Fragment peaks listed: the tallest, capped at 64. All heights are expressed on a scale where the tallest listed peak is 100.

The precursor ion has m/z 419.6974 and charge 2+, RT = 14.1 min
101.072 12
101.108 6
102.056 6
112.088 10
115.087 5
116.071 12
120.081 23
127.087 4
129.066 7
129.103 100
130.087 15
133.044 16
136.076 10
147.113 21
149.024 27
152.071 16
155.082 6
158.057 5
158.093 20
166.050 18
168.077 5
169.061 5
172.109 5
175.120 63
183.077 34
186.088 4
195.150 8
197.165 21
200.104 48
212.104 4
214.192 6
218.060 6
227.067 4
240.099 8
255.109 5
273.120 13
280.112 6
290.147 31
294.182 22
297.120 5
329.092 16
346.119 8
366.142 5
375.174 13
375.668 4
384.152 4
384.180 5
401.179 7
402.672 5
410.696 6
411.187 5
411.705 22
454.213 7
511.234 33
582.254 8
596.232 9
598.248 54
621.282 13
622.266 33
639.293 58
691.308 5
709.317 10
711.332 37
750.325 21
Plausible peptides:
  AQQGC[+57.0215]FK (99%)
Mods: carbamidomethylation on C5
Formula: C35H55N11O11S
Theoretical neutral mass: 837.3803 Da
Error: -0.1 ppm
Bond coverage: 6 of 6
Ions assigned: 101.072 [immonium Q], 101.108 [immonium K], 120.081 [immonium F], 129.103 [y(1)-H2O], 130.087 [y(1)-NH3], 133.044 [immonium C(cam)], 147.113 [y(1)], 172.109 [a(2)], 183.077 [b(2)-NH3], 200.104 [b(2)], 294.182 [y(2)], 346.119 [internal QGC[+57.0215]], 375.668 [y(6)-NH3^2+], 384.180 [y(6)^2+], 410.696 [precursor-H2O^2+], 411.187 [precursor-NH3^2+], 454.213 [y(3)], 511.234 [y(4)], 622.266 [y(5)-NH3], 639.293 [y(5)], 750.325 [y(6)-NH3]

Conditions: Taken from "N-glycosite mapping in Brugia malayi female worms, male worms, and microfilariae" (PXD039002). Organism of origin: Brugia malayi. Conditions of this sample: material: whole worms; time: adult male; treatment: PNGase F deglycosylation in 18O water; extract: total tryptic peptides (no enrichment). Enzyme used for proteolysis: trypsin. Note that the instrument was Q Exactive.